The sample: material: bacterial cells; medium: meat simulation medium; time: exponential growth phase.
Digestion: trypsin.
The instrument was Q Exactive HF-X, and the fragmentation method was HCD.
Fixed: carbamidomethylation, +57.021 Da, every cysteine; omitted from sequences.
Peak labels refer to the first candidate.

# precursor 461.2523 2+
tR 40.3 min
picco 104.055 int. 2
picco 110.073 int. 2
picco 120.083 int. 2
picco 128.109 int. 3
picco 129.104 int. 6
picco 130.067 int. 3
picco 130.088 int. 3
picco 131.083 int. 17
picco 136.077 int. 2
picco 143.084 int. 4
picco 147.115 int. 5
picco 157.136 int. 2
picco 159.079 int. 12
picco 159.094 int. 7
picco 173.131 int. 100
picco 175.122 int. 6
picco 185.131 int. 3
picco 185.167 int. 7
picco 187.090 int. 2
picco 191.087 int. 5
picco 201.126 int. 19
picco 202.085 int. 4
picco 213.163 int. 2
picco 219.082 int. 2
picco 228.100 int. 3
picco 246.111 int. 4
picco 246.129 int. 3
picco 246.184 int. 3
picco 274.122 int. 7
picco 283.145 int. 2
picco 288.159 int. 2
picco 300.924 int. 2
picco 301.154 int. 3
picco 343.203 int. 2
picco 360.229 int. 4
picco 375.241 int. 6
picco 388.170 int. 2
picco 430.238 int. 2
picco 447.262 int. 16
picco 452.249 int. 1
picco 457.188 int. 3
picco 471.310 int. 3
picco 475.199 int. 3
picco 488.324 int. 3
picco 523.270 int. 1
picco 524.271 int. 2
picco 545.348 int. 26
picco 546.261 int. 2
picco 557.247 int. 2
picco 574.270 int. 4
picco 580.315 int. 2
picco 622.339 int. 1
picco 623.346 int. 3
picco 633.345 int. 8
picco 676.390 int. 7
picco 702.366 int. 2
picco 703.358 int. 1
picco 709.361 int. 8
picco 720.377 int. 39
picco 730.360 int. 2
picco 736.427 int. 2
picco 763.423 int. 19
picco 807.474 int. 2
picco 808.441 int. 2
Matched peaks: y1 +R 175.122, y3 +SI 375.241, y4 +I 488.324, y5 +G 545.348, y6 +M 676.390, y7 +S 763.423, b2 +SA 159.079, b3 +S 246.111, b3-18 228.100, a2 131.083, prec-18(2+) 452.249, Imm-M 104.055
Leading candidate: SASMGISIR
Chance of being right: 95%
Mods: none
Theoretical neutral mass: 920.4750 Da
Precursor mass error: +16.4 ppm
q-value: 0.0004
Measured neutral mass: 920.490 Da
Residues whose order the peaks leave open: S1-A2, S7-I8
Looks chimeric with: SLSWSNVK, 2+, precursor 460.75. Ions: y1 147.115, b2 201.126, y2 246.184, b3 288.159, y3 360.229, y4 447.262, y5 633.345, y6 720.377